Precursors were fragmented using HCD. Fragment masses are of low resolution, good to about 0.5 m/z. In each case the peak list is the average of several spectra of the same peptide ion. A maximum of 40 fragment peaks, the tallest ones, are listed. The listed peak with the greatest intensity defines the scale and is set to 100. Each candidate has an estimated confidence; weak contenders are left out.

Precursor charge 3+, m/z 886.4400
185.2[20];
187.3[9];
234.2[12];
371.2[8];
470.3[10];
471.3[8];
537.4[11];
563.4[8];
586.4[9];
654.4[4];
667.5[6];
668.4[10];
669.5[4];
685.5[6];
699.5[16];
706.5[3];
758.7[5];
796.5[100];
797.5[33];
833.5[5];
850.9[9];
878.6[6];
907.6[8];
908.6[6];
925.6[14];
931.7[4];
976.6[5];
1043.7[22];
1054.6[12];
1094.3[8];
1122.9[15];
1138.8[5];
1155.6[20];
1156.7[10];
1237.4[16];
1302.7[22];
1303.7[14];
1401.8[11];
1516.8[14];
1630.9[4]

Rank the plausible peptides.
ALDNGTVSQAALDVFTEEPPPRDSK
Probability correct: 99%

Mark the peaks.
185.2 -> b2; 234.2 -> y2; 654.4 -> b7-NH3; 699.5 -> y6; 796.5 -> y7; 797.5 -> y7 M+1; 850.9 -> y15^2+; 907.6 -> y8-H2O; 925.6 -> y8; 931.7 -> b18^2+; 1043.7 -> y19^2+; 1054.6 -> y9; 1094.3 -> y20^2+; 1122.9 -> y21^2+; 1155.6 -> y10; 1156.7 -> y10 M+1; 1237.4 -> y23^2+; 1302.7 -> y11; 1303.7 -> y11 M+1; 1401.8 -> y12; 1516.8 -> y13

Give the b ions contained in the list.
b2 and b18.

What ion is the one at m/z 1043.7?
m/z 1043.7 represents y19^2+, namely the last 19 residues (VSQAALDVFTEEPPPRDSK), charge 2+.

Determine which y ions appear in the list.
y2, y6, y7, y8, y9, y10, y11, y12, y13, y15, y19, y20, y21 and y23.

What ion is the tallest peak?
The identity of the m/z 796.5 peak is y7: the last 7 residues (PPPRDSK), charge 1+.